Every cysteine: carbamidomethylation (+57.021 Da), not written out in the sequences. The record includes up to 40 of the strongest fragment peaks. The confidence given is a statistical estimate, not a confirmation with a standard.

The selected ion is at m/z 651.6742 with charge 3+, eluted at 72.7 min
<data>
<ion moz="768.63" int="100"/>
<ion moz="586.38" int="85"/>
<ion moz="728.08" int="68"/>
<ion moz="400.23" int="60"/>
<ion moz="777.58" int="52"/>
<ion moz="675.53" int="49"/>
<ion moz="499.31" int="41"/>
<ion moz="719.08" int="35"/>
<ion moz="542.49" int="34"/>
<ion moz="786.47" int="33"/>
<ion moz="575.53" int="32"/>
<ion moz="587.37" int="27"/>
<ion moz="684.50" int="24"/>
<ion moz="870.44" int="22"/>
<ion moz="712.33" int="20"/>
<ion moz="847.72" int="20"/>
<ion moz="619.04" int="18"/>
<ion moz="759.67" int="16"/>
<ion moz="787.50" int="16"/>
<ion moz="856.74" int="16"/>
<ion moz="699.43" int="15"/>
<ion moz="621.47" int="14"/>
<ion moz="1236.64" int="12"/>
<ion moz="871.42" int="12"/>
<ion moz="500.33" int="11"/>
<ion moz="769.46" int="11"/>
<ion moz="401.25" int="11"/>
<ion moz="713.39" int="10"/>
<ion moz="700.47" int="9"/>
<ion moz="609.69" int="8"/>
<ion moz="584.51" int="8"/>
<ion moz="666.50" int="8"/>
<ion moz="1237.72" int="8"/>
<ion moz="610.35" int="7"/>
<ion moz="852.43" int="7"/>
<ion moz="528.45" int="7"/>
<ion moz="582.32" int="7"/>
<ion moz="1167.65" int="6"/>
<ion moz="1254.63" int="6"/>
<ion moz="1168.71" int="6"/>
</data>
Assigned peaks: y3 at 400.23, y4 at 499.31, y5 at 586.38, y6 at 699.43, y7 at 786.47, y10^2+ at 542.49, y12^2+ at 621.47, y16^2+ at 856.74, b6 at 712.33, b8 at 870.44, b12 at 1254.63, b13^2+ at 684.50, b14^2+ at 728.08, b15^2+ at 777.58, b8-H2O at 852.43, b11-H2O^2+ at 575.53, b12-H2O at 1236.64, b12-H2O^2+ at 619.04, b13-H2O^2+ at 675.53, b14-H2O^2+ at 719.08, b15-H2O^2+ at 768.63, y3 iso1 at 401.25, y4 iso1 at 500.33, y5 iso1 at 587.37, y6 iso1 at 700.47, b6 iso1 at 713.39, y7 iso1 at 787.50, b8 iso1 at 871.42, b12-H2O iso1 at 1237.72
Candidate: LQYSGYGTPTVSISVPQR
Match probability: 0.99
Next best: none found
Calculated mass: 1952.0003 Da
Matched intensity: 89%
Bond coverage: 8 of 17
Protein: Endo-1,4-beta-glucanase (celM, Q601F0)
Protein positions: 300-317
Precursor neutral mass: 1952.001 Da

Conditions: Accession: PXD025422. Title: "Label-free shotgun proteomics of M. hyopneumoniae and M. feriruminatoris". Species listed for the study: Mesomycoplasma hyopneumoniae 232 and Mycoplasma feriruminatoris. Washed cell pellets lysed in urea or SDS (FASP) buffer, reduced, alkylated, digested with Lys-C then trypsin, C18 desalted; nanoLC C18 120 min gradient on LTQ-Orbitrap Velos Pro, positive DDA top-20 CID. Recorded for this sample: strain: 232; material: cells; medium: Hayflick medium without glucose with 0.5% sodium pyruvate; time: 48 h growth. Digestion was done with trypsin. Fragmentation: CID; instrument: LTQ Orbitrap Velos. MS2 resolution: low (0.5 m/z tolerance).